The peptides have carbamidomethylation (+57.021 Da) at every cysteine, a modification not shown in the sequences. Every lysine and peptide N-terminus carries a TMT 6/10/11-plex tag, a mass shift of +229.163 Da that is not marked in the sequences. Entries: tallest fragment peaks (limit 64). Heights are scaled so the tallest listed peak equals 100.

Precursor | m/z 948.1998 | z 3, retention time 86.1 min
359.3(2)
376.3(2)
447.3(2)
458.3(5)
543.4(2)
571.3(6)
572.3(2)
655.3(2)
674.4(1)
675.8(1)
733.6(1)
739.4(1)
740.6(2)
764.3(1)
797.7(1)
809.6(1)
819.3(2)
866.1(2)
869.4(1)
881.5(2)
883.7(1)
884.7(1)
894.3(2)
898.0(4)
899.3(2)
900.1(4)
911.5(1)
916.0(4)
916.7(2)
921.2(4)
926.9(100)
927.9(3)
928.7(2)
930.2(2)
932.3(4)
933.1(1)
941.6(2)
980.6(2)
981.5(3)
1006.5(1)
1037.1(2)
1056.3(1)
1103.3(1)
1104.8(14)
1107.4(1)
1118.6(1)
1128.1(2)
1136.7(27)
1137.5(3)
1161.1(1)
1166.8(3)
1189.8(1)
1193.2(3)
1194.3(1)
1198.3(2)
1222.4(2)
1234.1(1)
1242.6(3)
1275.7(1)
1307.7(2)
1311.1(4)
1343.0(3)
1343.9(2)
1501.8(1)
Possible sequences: {"EVIPVNVPEAQEEM(+15.99)KEVAK": "99%"}
Molecular formula: C117[13C]12H215N26[15N]3O39S
Calculated mass: 2841.5766 Da
Error: +0.3 ppm
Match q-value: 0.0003
Organism: Homo sapiens
Order taken from the database: P4-N6, P8-V17
Peaks accounted for:
ion	m/z
y1+	376.3
y2+	447.3
y12++	932.3
y13++	981.5
y16++	1136.7
y17++	1193.2
y18++	1242.6
b2+	458.3
b3+	571.3
b6+	881.5
b7+	980.6
b3+ isotope	572.3

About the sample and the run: Sample from Homo sapiens. Sample conditions: fraction: 18. The proteins were cleaved with trypsin. Mass spectrometer: Orbitrap Fusion Lumos. Fragmentation method: CID. The fragment scans are low resolution (about ±0.5 m/z).